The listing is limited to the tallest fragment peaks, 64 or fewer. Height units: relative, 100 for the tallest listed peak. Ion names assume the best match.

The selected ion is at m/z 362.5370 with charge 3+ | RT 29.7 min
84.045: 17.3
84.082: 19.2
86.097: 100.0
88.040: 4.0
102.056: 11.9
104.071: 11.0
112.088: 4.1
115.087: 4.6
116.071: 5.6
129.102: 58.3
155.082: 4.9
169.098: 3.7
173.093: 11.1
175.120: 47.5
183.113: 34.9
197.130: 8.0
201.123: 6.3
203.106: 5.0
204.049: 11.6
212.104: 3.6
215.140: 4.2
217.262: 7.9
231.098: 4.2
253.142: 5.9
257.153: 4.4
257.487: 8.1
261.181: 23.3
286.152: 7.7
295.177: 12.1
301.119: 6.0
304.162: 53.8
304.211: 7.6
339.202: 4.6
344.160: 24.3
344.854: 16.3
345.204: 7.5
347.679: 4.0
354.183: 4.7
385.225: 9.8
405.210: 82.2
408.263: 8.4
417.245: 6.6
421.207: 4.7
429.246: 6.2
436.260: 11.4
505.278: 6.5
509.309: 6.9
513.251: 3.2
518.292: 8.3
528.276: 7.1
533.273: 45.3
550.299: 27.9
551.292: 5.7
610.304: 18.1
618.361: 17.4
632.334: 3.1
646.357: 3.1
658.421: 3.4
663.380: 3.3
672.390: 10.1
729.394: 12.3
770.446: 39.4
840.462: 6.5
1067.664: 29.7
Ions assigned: 175.120 (y1); 304.162 (y2); 405.210 (y3); 203.106 (y3^2+); 518.292 (y4); 632.334 (y5); 729.394 (y6); 429.246 (y7^2+); 286.152 (y2-H2O); 840.462 (y7-NH3); 339.202 (b3-H2O); 436.260 (b4-H2O); 550.299 (b5-H2O); 551.292 (b5-NH3); 663.380 (b6-H2O); 102.056 (a1); 201.123 (a2); 197.130 (internal LT-H2O); 212.104 (internal PN); 215.140 (internal LT); 231.098 (internal TE); 84.045 (immonium E-H2O); 84.082 (immonium K-NH3); 86.097 (immonium L/I); 112.088 (immonium R-NH3)
Matches: {"EVKPNLTER": "99%"}
Calculated mass: 1084.5877 Da; Precursor mass error: +1.4 ppm; Intensity explained: 48%; Cleavages seen: 7 of 8; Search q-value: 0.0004

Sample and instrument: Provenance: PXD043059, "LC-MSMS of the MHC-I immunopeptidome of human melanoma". Organism of origin: Homo sapiens. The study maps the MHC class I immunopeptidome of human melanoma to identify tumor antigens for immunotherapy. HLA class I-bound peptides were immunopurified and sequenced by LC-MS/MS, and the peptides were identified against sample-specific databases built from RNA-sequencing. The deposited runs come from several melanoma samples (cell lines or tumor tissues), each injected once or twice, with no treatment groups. Conditions of this sample: extract: MHC class I immunoprecipitated peptides. Take into account that no protease digestion was applied to these peptides. Spectra were acquired on orbitrap.